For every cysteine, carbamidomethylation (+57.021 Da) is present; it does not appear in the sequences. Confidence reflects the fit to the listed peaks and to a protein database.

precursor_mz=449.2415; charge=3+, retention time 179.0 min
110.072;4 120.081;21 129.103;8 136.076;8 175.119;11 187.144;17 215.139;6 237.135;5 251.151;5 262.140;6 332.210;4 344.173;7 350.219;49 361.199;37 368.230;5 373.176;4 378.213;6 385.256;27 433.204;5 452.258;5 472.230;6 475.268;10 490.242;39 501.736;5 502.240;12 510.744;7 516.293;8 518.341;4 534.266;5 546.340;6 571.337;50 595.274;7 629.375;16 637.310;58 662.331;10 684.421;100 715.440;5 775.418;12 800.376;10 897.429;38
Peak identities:
110.072: immonium H
120.081: immonium F
136.076: immonium Y
175.119: y1
237.135: internal HV
251.151: internal LH
332.210: b3-18
344.173: y2-17
350.219: b3
361.199: y2
472.230: y3-18
490.242: y3
546.340: b5
637.310: y4
800.376: y5
897.429: y6
Candidates, best first: {"VLHVPYFEWR": "99%"}
Modified residues: none; Formula: C67H92N16O14; Precursor mass error: +3.5 ppm; Intensity explained: 47%; Protein: RAP domain-containing protein (BN1205_033230, B9QGZ1); Organism: Toxoplasma gondii

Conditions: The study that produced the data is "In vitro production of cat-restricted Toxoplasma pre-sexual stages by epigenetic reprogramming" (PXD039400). Species listed for the study: Homo sapiens and Toxoplasma gondii RH. Sample conditions: strain: RH AP2XII-1 mAID / AP2XI-2 mAID; material: infected human foreskin fibroblast cells; genotype: AP2XII-1 and AP2XI-2 conditional double knockdown (auxin-inducible degron); treatment: indole-3-acetic acid (AP2 depletion); time: 48 h; medium: DMEM with 10% fetal bovine serum. Peptides were produced with trypsin as the protease. Spectra were acquired on Q Exactive HF.